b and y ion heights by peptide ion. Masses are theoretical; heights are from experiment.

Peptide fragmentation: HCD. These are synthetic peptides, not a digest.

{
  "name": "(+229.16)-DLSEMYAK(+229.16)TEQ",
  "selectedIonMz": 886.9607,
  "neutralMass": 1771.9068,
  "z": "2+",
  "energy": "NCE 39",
  "peaks": [[147.076, 9, "y(1)"], [345.197, 100, "b(1)"], [458.281, 26, "b(2)"], [545.313, 20, "b(3)"], [674.356, 46, "b(4)"], [698.881, 10, "b(8)++"], [734.425, 10, "y(4)"], [749.405, 2, "b(9)++"], [805.396, 30, "b(5)"], [813.926, 5, "b(10)++"], [968.460, 20, "b(6)"], [1039.497, 10, "b(7)"], [1099.566, 4, "y(7)"], [1315.640, 3, "y(9)"], [1428.724, 3, "y(10)"]]
}

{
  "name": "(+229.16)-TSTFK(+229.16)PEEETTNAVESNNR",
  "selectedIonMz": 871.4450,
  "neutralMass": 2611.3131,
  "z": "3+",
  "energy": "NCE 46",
  "peaks": [[175.119, 84, "y(1)"], [289.162, 33, "y(2)"], [331.218, 56, "b(1)"], [403.205, 23, "y(3)"], [418.250, 58, "b(2)"], [490.237, 100, "y(4)"], [512.316, 86, "b(5)++"], [519.298, 89, "b(3)"], [619.279, 26, "y(5)"], [625.363, 30, "b(7)++"], [666.366, 50, "b(4)"], [689.885, 27, "b(8)++"], [718.348, 21, "y(6)"], [754.406, 29, "b(9)++"], [789.385, 24, "y(7)"], [804.930, 11, "b(10)++"], [1004.476, 14, "y(9)"], [1105.523, 16, "y(10)"], [1234.566, 9, "y(11)"], [1589.704, 9, "y(14)"]]
}

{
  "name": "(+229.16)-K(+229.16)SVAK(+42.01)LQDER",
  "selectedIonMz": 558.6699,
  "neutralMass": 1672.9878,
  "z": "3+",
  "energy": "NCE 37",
  "peaks": [[175.119, 21, "y(1)"], [294.218, 4, "b(1)++"], [304.162, 100, "y(2)"], [337.734, 7, "b(2)++"], [387.268, 10, "b(3)++"], [419.188, 2, "y(3)"], [422.786, 7, "b(4)++"], [507.839, 35, "b(5)++"], [547.247, 3, "y(4)"], [564.381, 17, "b(6)++"], [587.428, 2, "b(1)"], [628.411, 7, "b(7)++"], [660.331, 4, "y(5)"], [674.460, 1, "b(2)"], [685.924, 52, "b(8)++"], [750.445, 3, "b(9)++"], [773.529, 1, "b(3)"], [830.437, 2, "y(6)"], [844.566, 2, "b(4)"], [901.474, 4, "y(7)"], [1000.542, 1, "y(8)"], [1014.671, 1, "b(5)"], [1087.574, 2, "y(9)"]]
}

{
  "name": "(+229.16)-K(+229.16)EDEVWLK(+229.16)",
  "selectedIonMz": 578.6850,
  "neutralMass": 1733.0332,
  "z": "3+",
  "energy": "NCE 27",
  "peaks": [[294.218, 4, "b(1)++"], [338.223, 3, "y(3)++"], [358.739, 13, "b(2)++"], [376.276, 21, "y(1)"], [416.252, 100, "b(3)++"], [480.774, 42, "b(4)++"], [489.360, 18, "y(2)"], [530.308, 40, "b(5)++"], [623.348, 11, "b(6)++"], [675.439, 8, "y(3)"], [679.890, 6, "b(7)++"], [774.508, 3, "y(4)"], [903.550, 8, "y(5)"]]
}

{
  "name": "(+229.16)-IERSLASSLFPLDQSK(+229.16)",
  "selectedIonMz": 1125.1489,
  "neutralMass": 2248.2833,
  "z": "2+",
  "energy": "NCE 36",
  "peaks": [[343.254, 18, "b(1)"], [376.276, 67, "y(1)"], [463.308, 32, "y(2)"], [472.297, 10, "b(2)"], [537.311, 4, "b(8)++"], [591.366, 100, "y(3)"], [593.853, 9, "b(9)++"], [628.398, 8, "b(3)"], [667.388, 8, "b(10)++"], [706.393, 25, "y(4)"], [715.430, 6, "b(4)"], [819.477, 5, "y(5)"], [829.969, 24, "b(13)++"], [889.504, 21, "y(14)++"], [916.530, 91, "y(6)"], [937.515, 5, "b(15)++"], [986.583, 7, "b(7)"], [1063.599, 24, "y(7)"], [1073.615, 8, "b(8)"], [1176.683, 9, "y(8)"], [1186.699, 18, "b(9)"], [1333.768, 34, "b(10)"], [1350.747, 9, "y(10)"], [1421.784, 9, "y(11)"], [1658.932, 73, "b(13)"]]
}

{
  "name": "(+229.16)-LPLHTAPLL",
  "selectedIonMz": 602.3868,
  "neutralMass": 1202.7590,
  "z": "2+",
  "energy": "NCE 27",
  "peaks": [[245.186, 5, "y(2)"], [342.239, 100, "y(3)"], [345.729, 9, "b(4)++"], [396.252, 21, "b(5)++"], [413.276, 13, "y(4)"], [431.771, 42, "b(6)++"], [480.297, 17, "b(7)++"], [514.324, 3, "y(5)"], [536.839, 38, "b(8)++"], [553.391, 6, "b(3)"], [651.382, 1, "y(6)"], [690.450, 9, "b(4)"], [791.498, 10, "b(5)"], [861.519, 2, "y(8)"], [862.535, 39, "b(6)"]]
}

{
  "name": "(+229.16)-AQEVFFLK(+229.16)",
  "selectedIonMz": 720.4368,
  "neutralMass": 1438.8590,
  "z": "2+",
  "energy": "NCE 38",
  "peaks": [[301.207, 58, "b(1)"], [376.276, 100, "y(1)"], [429.266, 48, "b(2)"], [489.360, 48, "y(2)"], [558.308, 100, "b(3)"], [636.428, 44, "y(3)"], [657.377, 66, "b(4)"], [783.497, 50, "y(4)"], [804.445, 52, "b(5)"], [882.565, 24, "y(5)"], [951.514, 31, "b(6)"], [1011.608, 14, "y(6)"], [1064.598, 17, "b(7)"], [1139.666, 11, "y(7)"]]
}

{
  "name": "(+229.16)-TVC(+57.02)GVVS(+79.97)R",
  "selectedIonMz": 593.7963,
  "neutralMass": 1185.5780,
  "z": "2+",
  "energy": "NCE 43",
  "peaks": [[175.119, 97, "y(1)"], [331.218, 43, "b(1)"], [430.286, 30, "b(2)"], [590.317, 28, "b(3)"], [647.338, 100, "b(4)"], [746.407, 36, "b(5)"], [845.475, 4, "b(6)"]]
}